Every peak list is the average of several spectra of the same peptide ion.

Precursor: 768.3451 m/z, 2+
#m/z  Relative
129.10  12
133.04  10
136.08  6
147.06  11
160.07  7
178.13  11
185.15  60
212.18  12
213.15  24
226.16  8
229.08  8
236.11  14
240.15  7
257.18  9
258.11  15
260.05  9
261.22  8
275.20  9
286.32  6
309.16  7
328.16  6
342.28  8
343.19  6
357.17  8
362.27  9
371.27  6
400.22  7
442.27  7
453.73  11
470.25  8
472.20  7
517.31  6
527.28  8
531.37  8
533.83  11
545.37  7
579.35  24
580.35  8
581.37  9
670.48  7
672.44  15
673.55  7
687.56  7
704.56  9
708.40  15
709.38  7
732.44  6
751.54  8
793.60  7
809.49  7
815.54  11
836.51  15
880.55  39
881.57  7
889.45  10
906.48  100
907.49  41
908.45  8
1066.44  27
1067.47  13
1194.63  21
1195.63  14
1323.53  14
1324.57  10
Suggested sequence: LVEGAC(+57.02)PTEGC(+57.02)TNK, 99%
PTMs: carbamidomethylation on C6 and carbamidomethylation on C11 | Formula: C61H102N18O24S2 | Calculated mass: 1534.6756 Da | Share of listed intensity explained: 57% | Cleavages seen: 10 of 13 | Order not fixed by the main ion series: L1-V2, G4-A5, G10-C11
Annotated peaks: y1+ (147.06) | y2+ (261.22) | y3+ (362.27) | y5+ (579.35) | y6+ (708.40) | y7+ (809.49) | y8+ (906.48) | y8++ (453.73) | y9+ (1066.44) | y9++ (533.83) | y11+ (1194.63) | y12+ (1323.53) | b2+ (213.15) | b3+ (342.28) | b5+ (470.25) | y1-H2O+ (129.10) | y8-NH3+ (889.45) | a2+ (185.15) | a4+ (371.27) | a5+ (442.27) | y5+ isotope (580.35) | y8+ isotope (907.49) | y9+ isotope (1067.47) | y11+ isotope (1195.63) | y12+ isotope (1324.57)

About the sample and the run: The sample under study is from Zea mays. For these spectra the fragmentation method was HCD. Low-resolution MS/MS; allow 0.5 m/z on fragment masses.